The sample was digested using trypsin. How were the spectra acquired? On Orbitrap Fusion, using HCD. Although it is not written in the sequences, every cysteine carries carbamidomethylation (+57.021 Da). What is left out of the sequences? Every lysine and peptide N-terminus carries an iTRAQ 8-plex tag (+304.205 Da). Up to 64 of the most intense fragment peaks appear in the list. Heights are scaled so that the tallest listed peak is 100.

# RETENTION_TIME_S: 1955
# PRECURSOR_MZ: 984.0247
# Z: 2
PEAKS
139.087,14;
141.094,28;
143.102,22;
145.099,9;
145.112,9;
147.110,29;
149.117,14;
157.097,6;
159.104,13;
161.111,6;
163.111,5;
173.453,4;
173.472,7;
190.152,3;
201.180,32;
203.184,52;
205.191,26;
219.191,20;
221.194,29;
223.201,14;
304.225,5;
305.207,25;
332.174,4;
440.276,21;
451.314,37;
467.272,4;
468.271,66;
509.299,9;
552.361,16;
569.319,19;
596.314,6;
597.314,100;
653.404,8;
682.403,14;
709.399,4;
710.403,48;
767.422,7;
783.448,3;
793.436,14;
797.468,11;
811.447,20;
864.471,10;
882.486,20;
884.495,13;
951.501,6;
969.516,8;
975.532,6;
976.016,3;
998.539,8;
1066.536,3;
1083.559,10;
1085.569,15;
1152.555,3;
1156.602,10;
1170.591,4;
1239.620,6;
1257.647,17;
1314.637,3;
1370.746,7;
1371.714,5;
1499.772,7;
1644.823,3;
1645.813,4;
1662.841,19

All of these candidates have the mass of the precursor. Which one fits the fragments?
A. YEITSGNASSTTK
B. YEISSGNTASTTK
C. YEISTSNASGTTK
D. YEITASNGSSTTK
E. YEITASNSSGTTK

E, that is, YEITASNSSGTTK. Matched b and y ions: 12 for A, 10 for B, 12 for C, 18 for D and 20 for E.

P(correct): 99%
Peak annotations: b2 = 597.314 | b1 = 468.271 | b3 = 710.403 | y1 = 451.314 | a1 = 440.276 | b4 = 811.447 | b5 = 882.486 | a2 = 569.319 | b9 = 1257.647 | y2 = 552.361 | y8 = 1085.569 | b4-H2O = 793.436 | a3 = 682.403 | y6 = 884.495 | y5 = 797.468 | y9 = 1156.602 | b5-H2O = 864.471 | b7 = 1083.559 | b6 = 969.516 | y3 = 653.404 | y7 = 998.539 | y11 = 1370.746 | y12 = 1499.772 | b6-H2O = 951.501 | b9-H2O = 1239.620 | prec-NH3^2 = 975.532 | b8 = 1170.591 | a4 = 783.448 | b7-NH3 = 1066.536 | b10 = 1314.637